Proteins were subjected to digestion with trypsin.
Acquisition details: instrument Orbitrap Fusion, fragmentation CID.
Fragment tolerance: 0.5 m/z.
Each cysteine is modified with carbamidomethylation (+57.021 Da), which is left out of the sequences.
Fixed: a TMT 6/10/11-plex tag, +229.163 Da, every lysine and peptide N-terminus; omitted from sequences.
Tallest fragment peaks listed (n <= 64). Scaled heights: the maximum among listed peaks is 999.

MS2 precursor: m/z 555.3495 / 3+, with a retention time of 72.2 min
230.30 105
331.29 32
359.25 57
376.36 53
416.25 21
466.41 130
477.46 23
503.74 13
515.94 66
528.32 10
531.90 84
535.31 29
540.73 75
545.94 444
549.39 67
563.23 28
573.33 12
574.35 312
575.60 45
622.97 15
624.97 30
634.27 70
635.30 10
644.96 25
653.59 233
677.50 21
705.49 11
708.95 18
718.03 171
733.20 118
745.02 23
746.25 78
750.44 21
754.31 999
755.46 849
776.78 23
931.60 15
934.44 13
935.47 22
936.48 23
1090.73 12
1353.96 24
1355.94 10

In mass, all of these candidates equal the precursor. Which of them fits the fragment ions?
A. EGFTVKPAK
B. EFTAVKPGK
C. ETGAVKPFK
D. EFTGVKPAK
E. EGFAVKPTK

E, peptide EGFAVKPTK. Match counts for b and y ions: 7 for A, 4 for B, 5 for C, 4 for D and 16 for E.

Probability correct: 99%
Marked peaks:
* 376.36 = y1
* 477.46 = y2
* 574.35 = y3
* 931.60 = y4
* 466.41 = y4++
* 515.94 = y5++
* 624.97 = y7++
* 653.59 = y8++
* 416.25 = b2
* 563.23 = b3
* 634.27 = b4
* 733.20 = b5
* 1090.73 = b6
* 545.94 = b6++
* 230.30 = y2-H2O++
* 331.29 = a1
* 535.31 = a3
* 549.39 = prec-H2O+++
* 635.30 = b4 13C